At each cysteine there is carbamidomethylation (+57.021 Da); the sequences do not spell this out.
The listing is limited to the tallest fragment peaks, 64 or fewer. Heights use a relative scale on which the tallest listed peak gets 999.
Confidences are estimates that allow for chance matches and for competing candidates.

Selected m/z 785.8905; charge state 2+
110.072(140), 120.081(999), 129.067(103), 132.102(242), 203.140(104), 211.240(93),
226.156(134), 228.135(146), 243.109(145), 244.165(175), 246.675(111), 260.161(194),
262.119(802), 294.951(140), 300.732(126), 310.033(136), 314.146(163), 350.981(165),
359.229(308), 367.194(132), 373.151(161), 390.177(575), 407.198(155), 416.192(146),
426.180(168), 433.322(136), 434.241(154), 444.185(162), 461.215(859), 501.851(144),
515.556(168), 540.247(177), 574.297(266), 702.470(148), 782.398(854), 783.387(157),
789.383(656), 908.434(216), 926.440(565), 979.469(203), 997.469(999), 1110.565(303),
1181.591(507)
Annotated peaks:
997.47,y10+
120.08,imm F
461.22,b4+
782.40,b7+
262.12,b2+
789.38,y8+
390.18,b3+
926.44,y9+
1181.59,y12+
359.23,y4+
1110.57,y11+
574.30,b5+
132.10,y1+
908.43,y9-H2O+
979.47,y10-H2O+
260.16,y3+
314.15,int. NQA
444.19,b4-NH3+
373.15,b3-NH3+
228.14,int. VGA
243.11,int. NQ
110.07,imm H
203.14,y2+
129.07,int. GA
Peptide: FNQAIAHPGEM(+15.99)VGAL (99%)
Modifications: oxidation on M11
Mass error: +3.5 ppm
Cleavages seen: 10 of 14
Precursor neutral mass: 1569.766 Da
Order not shown by the fragments: F1-N2, P8-M11

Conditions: The biological source of the sample is Homo sapiens. How were the ions fragmented? By HCD.